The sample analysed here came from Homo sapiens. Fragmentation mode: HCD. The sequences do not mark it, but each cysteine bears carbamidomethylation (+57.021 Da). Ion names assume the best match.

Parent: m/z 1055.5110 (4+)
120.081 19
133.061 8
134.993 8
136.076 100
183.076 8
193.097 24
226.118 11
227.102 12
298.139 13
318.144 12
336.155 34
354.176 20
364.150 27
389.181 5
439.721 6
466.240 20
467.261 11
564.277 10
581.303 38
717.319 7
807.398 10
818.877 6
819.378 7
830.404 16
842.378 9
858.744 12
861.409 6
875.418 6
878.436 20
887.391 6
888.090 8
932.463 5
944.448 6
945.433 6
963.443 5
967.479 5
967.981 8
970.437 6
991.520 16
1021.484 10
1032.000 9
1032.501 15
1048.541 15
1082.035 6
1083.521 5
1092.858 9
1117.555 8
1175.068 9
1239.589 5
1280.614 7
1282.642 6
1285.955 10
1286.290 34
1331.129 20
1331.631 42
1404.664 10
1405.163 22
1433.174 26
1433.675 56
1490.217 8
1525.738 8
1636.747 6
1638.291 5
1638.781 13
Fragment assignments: y4 (466.240), y8 (842.378), y9 (970.437), y10 (1083.521), y15 (1636.747), y15++ (818.877), y16++ (875.418), y18++ (967.479), y19++ (1032.000), y24+++ (858.744), y25++ (1331.129), y26++ (1404.664), y27++ (1433.174), y31++ (1638.291), y36+++ (1285.955), b3 (364.150), b6 (717.319), b7 (830.404), b8 (944.448), b2-H2O (183.076), a3 (336.155), internal PQ (226.118), internal PE (227.102), internal PEA (298.139), internal GYP (318.144), internal PQQ (354.176), internal YPQ (389.181), internal PQQL (467.261), internal PQQLN (581.303), Imm-F (120.081), Imm-Y (136.076), y15++ isotope (819.378), y18++ isotope (967.981), y19++ isotope (1032.501), y36+++ isotope (1286.290), y25++ isotope (1331.631), y26++ isotope (1405.163), y27++ isotope (1433.675), y31++ isotope (1638.781)
Suggested sequence: (+42.01)-TGYPQQLNPEALGFSPEDAVEALISNSHQLQGGFDGYAR
Probability correct: 0.90
Formula: C186H276N50O63
Calculated mass: 4217.9930 Da
Precursor mass error: +5.2 ppm
Backbone bonds with an ion: 16 of 38
Observed mass: 4218.015 Da
Order not shown by the fragments: T1-Y3, P4-Q6, P9-L12, P16-V20, A22-L23, S25-Q29, G32-D35, G36-R39